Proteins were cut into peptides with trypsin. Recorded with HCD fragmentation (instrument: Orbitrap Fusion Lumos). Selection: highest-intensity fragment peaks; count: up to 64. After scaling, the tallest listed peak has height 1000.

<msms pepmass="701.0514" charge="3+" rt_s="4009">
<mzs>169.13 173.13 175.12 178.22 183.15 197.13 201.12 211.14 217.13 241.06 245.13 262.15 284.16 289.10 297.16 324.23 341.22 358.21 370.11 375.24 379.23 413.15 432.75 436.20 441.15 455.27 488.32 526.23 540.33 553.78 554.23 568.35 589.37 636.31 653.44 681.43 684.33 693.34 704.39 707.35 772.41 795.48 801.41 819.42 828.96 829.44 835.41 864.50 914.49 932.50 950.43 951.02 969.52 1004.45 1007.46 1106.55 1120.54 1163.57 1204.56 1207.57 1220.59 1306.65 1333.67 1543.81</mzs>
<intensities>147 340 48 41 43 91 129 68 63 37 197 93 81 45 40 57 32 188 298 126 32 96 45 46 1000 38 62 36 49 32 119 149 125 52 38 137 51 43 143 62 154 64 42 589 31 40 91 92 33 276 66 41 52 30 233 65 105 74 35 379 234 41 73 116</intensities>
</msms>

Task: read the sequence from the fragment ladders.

The 3+ precursor at m/z 701.0514 corresponds to a neutral mass of 2100.132 Da.

With water plus a proton (19.018) as the starting point, the y ladder from the C-terminus reads:
y1 175.12: +156.10 = R
y2 262.15: +87.03 = S
y3 375.24: +113.09 = L/I
y4 488.32: +113.08 = L/I
y5 589.37: +101.05 = T
y6 704.39: +115.02 = D
y7 819.42: +115.03 = D
y8 932.50: +113.08 = L/I
y? 1106.55: +174.05 = a gap consistent with S + S
y? 1163.57: +57.02 = G
y? 1220.59: +57.02 = G
y? 1333.67: +113.08 = L/I
y? 1543.81: +210.14 = a mass that would fit L/I + P
Gap between the last y ion and the whole peptide (MH+): 557.33 = a stretch of undetermined residues

Putting the steps together: {557.33}{210.14}LGG{174.05}LDDTLLSR. This is not a full sequence. Any L could be I.

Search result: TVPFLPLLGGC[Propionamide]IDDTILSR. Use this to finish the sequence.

557.33 = TVPFL (calculated 557.321)
210.14 = PL (calculated 210.137)
174.05 = C[Propionamide] (calculated 174.046)
Its calculated mass is 2100.129 Da, and the precursor gives 2100.132.

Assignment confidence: good
Assignments: 169.13 = int VP-CO, 173.13 = a2, 175.12 = y1, 183.15 = int LP-CO, 197.13 = int VP, 201.12 = b2, 211.14 = int LP, 245.13 = y2-NH3, 262.15 = y2, 289.10 = int GGC[Propionamide], 324.23 = int LPL, 341.22 = int LLGG, 358.21 = y3-NH3, 375.24 = y3, 455.27 = int PFLP, 488.32 = y4, 553.78 = y9^2, 568.35 = int PFLPL, 589.37 = y5, 681.43 = int PFLPLL, 704.39 = y6, 772.41 = y14^2, 801.41 = y7-H2O, 819.42 = y7, 828.96 = y15^2, 914.49 = y8-H2O, 932.50 = y8, 951.02 = y17^2, 1106.55 = y9, 1163.57 = y10, 1220.59 = y11, 1333.67 = y12, 1543.81 = y14